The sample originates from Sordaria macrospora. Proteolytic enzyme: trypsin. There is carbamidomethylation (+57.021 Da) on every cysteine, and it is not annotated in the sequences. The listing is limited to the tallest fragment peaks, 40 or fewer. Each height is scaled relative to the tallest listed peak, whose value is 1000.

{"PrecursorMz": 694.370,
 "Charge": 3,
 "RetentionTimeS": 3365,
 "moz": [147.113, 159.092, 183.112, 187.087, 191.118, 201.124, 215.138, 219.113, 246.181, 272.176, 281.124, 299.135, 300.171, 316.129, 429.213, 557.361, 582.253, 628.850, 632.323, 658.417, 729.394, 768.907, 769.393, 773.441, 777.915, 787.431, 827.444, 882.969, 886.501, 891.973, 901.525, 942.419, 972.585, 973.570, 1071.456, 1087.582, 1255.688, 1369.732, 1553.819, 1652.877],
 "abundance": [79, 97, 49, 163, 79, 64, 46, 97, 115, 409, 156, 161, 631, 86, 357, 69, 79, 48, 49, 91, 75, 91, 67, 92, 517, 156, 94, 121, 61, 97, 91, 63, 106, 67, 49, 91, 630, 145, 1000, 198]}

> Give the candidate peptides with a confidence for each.
#1 LWEVPSNPADAKDTPTIVK | 99%

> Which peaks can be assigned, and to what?
147.113 (y1) | 246.181 (y2) | 557.361 (y5) | 658.417 (y6) | 773.441 (y7) | 901.525 (y8) | 1255.688 (y12) | 1369.732 (y13) | 1553.819 (y15) | 1652.877 (y16) | 300.171 (b2) | 429.213 (b3) | 768.907 (y15-NH3 2+) | 272.176 (a2) | 215.138 (internal TI) | 281.124 (internal PSN-H2O) | 299.135 (internal PSN) | 316.129 (internal WE) | 582.253 (internal PSNPAD) | 159.092 (imm(W))

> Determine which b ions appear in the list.
b2 and b3.

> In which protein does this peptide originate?
Dipeptidyl-peptidase V (SMACR_04565, A0A8S9A5Q7), residues 391 to 409.

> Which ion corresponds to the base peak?
Assignment for m/z 1553.819: y15, i.e. the last 15 residues (PSNPADAKDTPTIVK), charge 1+.